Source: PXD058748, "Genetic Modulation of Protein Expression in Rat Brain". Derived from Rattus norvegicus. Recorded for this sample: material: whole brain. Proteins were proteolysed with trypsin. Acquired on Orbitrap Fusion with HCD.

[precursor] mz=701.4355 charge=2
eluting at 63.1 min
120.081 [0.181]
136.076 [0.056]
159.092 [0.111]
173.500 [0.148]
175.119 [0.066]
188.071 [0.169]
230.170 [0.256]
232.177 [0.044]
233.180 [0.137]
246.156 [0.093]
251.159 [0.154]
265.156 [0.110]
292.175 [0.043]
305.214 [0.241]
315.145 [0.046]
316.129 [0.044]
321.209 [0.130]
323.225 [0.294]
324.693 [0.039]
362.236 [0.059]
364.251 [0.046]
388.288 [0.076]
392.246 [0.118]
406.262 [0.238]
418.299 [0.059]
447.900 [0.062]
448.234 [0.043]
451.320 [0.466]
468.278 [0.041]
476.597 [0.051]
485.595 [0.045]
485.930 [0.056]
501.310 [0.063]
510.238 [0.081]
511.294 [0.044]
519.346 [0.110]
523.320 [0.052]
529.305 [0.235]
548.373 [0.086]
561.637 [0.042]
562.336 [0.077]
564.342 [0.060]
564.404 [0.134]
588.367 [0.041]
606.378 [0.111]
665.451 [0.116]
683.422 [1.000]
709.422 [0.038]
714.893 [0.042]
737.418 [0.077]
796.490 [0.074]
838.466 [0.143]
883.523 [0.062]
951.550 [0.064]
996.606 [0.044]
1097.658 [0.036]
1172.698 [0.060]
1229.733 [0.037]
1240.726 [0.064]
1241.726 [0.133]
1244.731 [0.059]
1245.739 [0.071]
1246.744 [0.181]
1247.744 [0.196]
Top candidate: (+304.21)-TLSMTLK(+304.21)
Confidence in the match: 99%
Modified residues: a TMTpro tag on the N-terminus and a TMTpro tag on K7
Elemental formula: C50[13C]14H114N10[15N]4O17S
Precursor mass error: +0.4 ppm
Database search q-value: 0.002
Protein match: Vacuolar protein sorting-associated protein 52 homolog (Vps52, O55166)
Measured neutral mass: 1400.856 Da
Fragment matches:
intact tag: 305.214
b1: 406.262
y1: 451.320
b2: 519.346
y2: 564.404
b3-H2O: 588.367
b3: 606.378
y3: 665.451
a4: 709.422
b4: 737.418
y4: 796.490
b5: 838.466
y5: 883.523
b6: 951.550
y6: 996.606